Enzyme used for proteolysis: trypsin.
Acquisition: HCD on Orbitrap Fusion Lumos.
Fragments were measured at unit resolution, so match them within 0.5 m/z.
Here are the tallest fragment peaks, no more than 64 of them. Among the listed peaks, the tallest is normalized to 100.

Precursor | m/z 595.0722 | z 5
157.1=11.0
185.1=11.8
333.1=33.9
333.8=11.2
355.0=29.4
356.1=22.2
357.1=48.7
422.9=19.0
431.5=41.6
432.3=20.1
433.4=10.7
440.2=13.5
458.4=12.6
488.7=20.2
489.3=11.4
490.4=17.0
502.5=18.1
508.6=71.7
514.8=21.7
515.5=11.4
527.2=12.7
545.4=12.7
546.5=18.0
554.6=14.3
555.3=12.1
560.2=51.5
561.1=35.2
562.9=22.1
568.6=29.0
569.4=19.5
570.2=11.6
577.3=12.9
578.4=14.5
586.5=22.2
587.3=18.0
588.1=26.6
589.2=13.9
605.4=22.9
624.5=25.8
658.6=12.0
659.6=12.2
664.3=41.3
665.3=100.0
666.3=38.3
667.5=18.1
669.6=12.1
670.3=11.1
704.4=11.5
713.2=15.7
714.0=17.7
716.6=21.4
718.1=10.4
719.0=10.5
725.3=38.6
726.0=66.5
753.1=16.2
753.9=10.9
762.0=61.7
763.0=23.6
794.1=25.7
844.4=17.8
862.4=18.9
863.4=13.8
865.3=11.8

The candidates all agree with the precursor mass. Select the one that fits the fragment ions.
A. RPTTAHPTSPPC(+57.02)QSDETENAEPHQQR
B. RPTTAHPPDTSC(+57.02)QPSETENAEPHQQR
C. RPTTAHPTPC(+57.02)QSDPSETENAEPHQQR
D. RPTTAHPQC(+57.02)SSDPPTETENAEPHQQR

C; RPTTAHPTPC(+57.02)QSDPSETENAEPHQQR. b and y ions matched to peaks: 19 for A, 20 for B, 26 for C and 17 for D.

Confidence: 99%
Interpreted peaks: 157.1 is y1-H2O+, 333.1 is y5++ or b6++, 355.0 is b3+, 431.5 is b8++ or y3+, 490.4 is y8++, 508.6 is y13+++, 527.2 is b5+, 560.2 is b10++, 605.4 is y10++, 624.5 is b11++, 664.3 is b6+, 665.3 is y5+, 666.3 is y5+ isotope, 725.3 is b13++, 762.0 is y13++, 844.4 is b8-H2O+, 862.4 is b8+, 865.3 is y7+